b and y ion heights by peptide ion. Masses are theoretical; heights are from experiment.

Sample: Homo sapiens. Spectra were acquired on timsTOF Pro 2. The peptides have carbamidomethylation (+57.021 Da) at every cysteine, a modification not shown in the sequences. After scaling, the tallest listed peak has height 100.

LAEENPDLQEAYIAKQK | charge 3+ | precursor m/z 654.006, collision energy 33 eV
314.171 , 18 [b3];
403.266 , 31 [y3];
411.248 , 68 [y7^2+];
443.214 , 32 [b4];
474.303 , 29 [y4];
475.769 , 56 [y8^2+];
557.257 , 49 [b5];
587.388 , 26 [y5];
596.340 , 33 [y10^2+];
653.854 , 49 [y11^2+];
654.309 , 12 [b6];
702.380 , 63 [y12^2+];
750.451 , 48 [y6];
759.402 , 39 [y13^2+];
769.336 , 65 [b7];
821.488 , 30 [y7];
823.923 , 62 [y14^2+];
882.420 , 15 [b8];
888.444 , 45 [y15^2+];
923.963 , 100 [y16^2+];
950.531 , 11 [y8];
1010.479 , 50 [b9];
1078.589 , 9 [y9];
1191.673 , 7 [y10];
1373.622 , 37 [b12];
1403.753 , 18 [y12]

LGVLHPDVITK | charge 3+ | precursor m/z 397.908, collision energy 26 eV
336.700 , 70 [y6^2+];
361.245 , 37 [y3];
405.229 , 78 [y7^2+];
460.313 , 47 [y4];
461.771 , 41 [y8^2+];
539.816 , 57 [y10^2+];
575.340 , 69 [y5];
672.393 , 100 [y6];
732.404 , 53 [b7];
809.452 , 64 [y7];
831.472 , 12 [b8];
922.536 , 60 [y8]

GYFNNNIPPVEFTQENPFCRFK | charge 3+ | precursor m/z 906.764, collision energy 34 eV
482.203 , 49 [b4];
549.263 , 56 [y8^2+];
596.246 , 46 [b5];
823.373 , 100 [b7];
899.933 , 83 [y14^2+];
948.459 , 49 [y15^2+];
1005.001 , 82 [y16^2+];
1062.023 , 93 [y17^2+];
1119.044 , 70 [y18^2+];
1176.066 , 45 [y19^2+];
1245.590 , 47 [b11]

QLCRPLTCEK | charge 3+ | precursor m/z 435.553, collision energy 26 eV
276.155 , 71 [y2];
436.186 , 48 [y3];
452.239 , 97 [y7^2+];
532.255 , 58 [y8^2+];
537.234 , 57 [y4];
579.773 , 56 [b9^2+];
588.797 , 100 [y9^2+];
650.318 , 31 [y5];
747.371 , 49 [y6]

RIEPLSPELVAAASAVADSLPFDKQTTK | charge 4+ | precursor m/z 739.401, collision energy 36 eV
270.192 , 46 [b2];
349.208 , 48 [y3];
399.235 , 51 [b3];
434.232 , 34 [y7^2+];
461.753 , 63 [b8^2+];
477.267 , 41 [y4];
496.288 , 24 [b4];
518.295 , 63 [b9^2+];
567.830 , 65 [b10^2+];
603.348 , 83 [b11^2+];
605.362 , 10 [y5];
609.372 , 4 [b5];
638.867 , 42 [b12^2+];
640.330 , 41 [y11^2+];
675.849 , 49 [y12^2+];
696.404 , 60 [b6];
717.901 , 33 [b14^2+];
720.389 , 33 [y6];
725.383 , 81 [y13^2+];
760.901 , 59 [y14^2+];
804.417 , 54 [y15^2+];
839.936 , 44 [y16^2+];
867.457 , 12 [y7];
875.455 , 42 [y17^2+];
910.973 , 100 [y18^2+];
922.499 , 64 [b8];
939.502 , 27 [b19^2+];
960.507 , 66 [y19^2+];
964.510 , 46 [y8];
1017.049 , 73 [y20^2+];
1035.583 , 38 [b9];
1077.594 , 24 [y9];
1081.571 , 20 [y21^2+];
1118.105 , 9 [b22^2+];
1134.652 , 32 [b10];
1164.626 , 38 [y10];
1205.689 , 38 [b11];
1279.653 , 9 [y11];
1350.690 , 18 [y12];
1520.796 , 18 [y14]

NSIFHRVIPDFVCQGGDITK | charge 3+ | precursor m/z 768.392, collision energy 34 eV
315.166 , 54 [b3];
427.735 , 76 [b7^2+];
439.705 , 42 [y8^2+];
484.277 , 100 [b8^2+];
489.240 , 51 [y9^2+];
533.293 , 57 [y5];
590.314 , 35 [y6];
590.317 , 57 [b10^2+];
668.814 , 65 [y12^2+];
713.385 , 30 [b12^2+];
718.373 , 30 [y7];
793.401 , 62 [b13^2+];
854.463 , 39 [b7];
878.404 , 79 [y8];
885.941 , 39 [b15^2+];
967.547 , 35 [b8];
971.965 , 51 [b17^2+];
977.472 , 26 [y9];
995.004 , 65 [y17^2+];
1028.507 , 36 [b18^2+];
1051.546 , 47 [y18^2+];
1079.031 , 45 [b19^2+];
1124.541 , 25 [y10];
1326.695 , 35 [b11];
1336.620 , 35 [y12];
1425.764 , 45 [b12]